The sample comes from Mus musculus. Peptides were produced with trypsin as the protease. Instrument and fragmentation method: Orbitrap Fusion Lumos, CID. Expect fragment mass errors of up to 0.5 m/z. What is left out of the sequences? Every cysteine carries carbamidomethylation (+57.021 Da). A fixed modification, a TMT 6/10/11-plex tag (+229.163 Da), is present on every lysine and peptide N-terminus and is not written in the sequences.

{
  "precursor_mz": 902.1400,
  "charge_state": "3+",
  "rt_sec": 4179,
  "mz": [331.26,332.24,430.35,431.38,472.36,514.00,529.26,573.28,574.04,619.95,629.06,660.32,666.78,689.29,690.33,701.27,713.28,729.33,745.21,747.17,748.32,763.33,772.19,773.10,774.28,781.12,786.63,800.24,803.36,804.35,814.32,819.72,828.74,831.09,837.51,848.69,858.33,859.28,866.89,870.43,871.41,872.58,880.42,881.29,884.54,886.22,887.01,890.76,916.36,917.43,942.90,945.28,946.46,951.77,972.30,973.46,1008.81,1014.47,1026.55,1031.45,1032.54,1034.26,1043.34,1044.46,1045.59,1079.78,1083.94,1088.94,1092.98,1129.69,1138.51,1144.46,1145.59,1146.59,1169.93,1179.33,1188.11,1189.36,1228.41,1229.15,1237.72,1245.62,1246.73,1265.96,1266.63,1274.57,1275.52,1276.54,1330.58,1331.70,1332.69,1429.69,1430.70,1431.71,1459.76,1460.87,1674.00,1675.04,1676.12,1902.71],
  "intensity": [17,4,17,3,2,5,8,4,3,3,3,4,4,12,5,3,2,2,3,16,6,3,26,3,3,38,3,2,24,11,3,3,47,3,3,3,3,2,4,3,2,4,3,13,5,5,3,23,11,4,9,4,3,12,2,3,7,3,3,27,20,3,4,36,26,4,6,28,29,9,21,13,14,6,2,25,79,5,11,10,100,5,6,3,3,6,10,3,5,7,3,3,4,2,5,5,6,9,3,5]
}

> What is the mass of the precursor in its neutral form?
2703.398 Da, found by subtracting 1.00728 from the m/z and multiplying the difference by 3.

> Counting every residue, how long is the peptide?
Its length is 23 residues.

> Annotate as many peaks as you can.
331.26,y3
430.35,y4
431.38,y4 13C
472.36,b2
529.26,y5
573.28,b3
660.32,b4
689.29,y6
690.33,y6 13C
729.33,b5-H2O
747.17,b5
748.32,b5 13C
781.12,b13++
803.36,y7
804.35,y7 13C
828.74,b14-H2O++
831.09,y15++
837.51,b14++
880.42,y16++
916.36,y8
917.43,y8 13C
942.90,b16-H2O++ or b16-NH3++
951.77,b16++
1026.55,b8-H2O
1031.45,y9
1032.54,y9 13C
1044.46,b8
1045.59,b8 13C
1088.94,b18++
1138.51,b19++
1144.46,y10
1145.59,b9
1146.59,b9 13C
1245.62,y11
1274.57,b10
1331.70,b11
1332.69,b11 13C
1430.70,y13
1431.71,y13 13C
1459.76,b12
1460.87,b12 13C
1674.00,b14

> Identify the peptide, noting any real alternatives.
1) IETSSPTVTEGQTLDLNCVVVGR [confident]

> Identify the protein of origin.
Basement membrane-specific heparan sulfate proteoglycan core protein (Hspg2, E9PZ16), residues 2632 to 2654.

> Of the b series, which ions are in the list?
b2, b3, b4, b5, b8, b9, b10, b11, b12, b13, b14, b16, b18 and b19.

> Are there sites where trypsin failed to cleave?
Zero missed sites.